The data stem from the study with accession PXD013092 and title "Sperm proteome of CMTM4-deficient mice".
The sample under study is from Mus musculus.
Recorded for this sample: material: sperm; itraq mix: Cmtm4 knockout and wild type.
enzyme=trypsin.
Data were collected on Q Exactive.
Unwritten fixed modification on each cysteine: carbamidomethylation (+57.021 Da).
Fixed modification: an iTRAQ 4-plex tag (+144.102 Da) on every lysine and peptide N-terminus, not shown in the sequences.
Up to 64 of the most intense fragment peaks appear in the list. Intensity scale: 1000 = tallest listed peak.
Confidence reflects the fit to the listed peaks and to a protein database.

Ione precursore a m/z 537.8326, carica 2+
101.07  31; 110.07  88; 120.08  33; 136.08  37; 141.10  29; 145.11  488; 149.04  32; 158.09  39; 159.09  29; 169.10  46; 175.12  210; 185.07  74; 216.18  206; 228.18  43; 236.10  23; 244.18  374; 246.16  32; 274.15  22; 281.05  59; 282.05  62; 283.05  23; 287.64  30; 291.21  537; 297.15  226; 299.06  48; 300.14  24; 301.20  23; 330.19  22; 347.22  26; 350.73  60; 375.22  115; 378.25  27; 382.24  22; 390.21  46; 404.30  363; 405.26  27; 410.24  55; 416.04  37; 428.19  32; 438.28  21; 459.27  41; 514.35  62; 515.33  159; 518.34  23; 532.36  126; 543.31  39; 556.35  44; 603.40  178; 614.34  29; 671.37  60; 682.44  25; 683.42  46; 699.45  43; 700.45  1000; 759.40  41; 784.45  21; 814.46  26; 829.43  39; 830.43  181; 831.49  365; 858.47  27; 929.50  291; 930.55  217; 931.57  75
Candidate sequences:
1) VMPAQLK: near certain
Mods: only the fixed ones; Monoisotopic mass: 1073.6511 Da; Precursor mass error: -0.4 ppm; Share of listed intensity explained: 68%; Bonds covered: 6 of 6; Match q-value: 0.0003; Neutral mass: 1073.651 Da; Stretches of unproven order: none
Matched peaks: 101.07 [Q immonium]; 141.10 [internal PA-CO]; 145.11 [intact tag]; 169.10 [internal PA]; 216.18 [a(1)]; 244.18 [b(1)]; 291.21 [y(1)]; 297.15 [internal PAQ]; 300.14 [internal MPA]; 347.22 [a(2)]; 350.73 [y(5)++]; 375.22 [b(2)]; 404.30 [y(2)]; 410.24 [internal PAQL]; 428.19 [internal MPAQ]; 514.35 [y(3)-H2O]; 515.33 [y(3)-NH3]; 532.36 [y(3)]; 543.31 [b(4)]; 603.40 [y(4)]; 671.37 [b(5)]; 683.42 [y(5)-NH3]; 700.45 [y(5)]; 784.45 [b(6)]; 814.46 [y(6)-NH3]; 831.49 [y(6)]